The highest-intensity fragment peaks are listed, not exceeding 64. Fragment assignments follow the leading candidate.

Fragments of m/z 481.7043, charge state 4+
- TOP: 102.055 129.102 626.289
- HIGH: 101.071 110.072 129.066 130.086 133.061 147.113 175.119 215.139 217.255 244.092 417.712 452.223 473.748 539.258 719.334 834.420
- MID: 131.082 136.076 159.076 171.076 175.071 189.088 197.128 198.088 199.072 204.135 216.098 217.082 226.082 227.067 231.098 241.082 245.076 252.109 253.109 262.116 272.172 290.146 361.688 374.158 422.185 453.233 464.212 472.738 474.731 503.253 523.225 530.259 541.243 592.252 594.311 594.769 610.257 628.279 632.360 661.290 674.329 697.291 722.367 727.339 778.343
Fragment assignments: 147.11 y1 +K, 204.14 y2 +G, 474.73 y8^2, 539.26 y9^2 +E, 661.29 y11^2 +DE, 244.09 b2 +QD, 129.10 y1-H2O, 130.09 y1-NH3, 530.26 y9-H2O^2, 594.77 y10-H2O^2, 226.08 b2-H2O, 227.07 b2-NH3, 101.07 a1, 216.10 a2, 102.06 immonium E
Peptide: QDTEEDEEEDEKDKGK, 90%
PTMs: none; Calculated monoisotopic mass: 1922.7865 Da; Bonds covered: 6 of 15; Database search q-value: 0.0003; Protein match: Nuclear migration protein nudC (NUDC, Q9Y266); Organism: Homo sapiens

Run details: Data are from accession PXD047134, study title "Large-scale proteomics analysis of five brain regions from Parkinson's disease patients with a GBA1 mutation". The analysed material came from Homo sapiens. The sample: material: brain tissue; clinical group: idiopathic Parkinson's disease. Enzymatic digestion was performed using trypsin. Instrument: Q Exactive HF (fragmentation by HCD).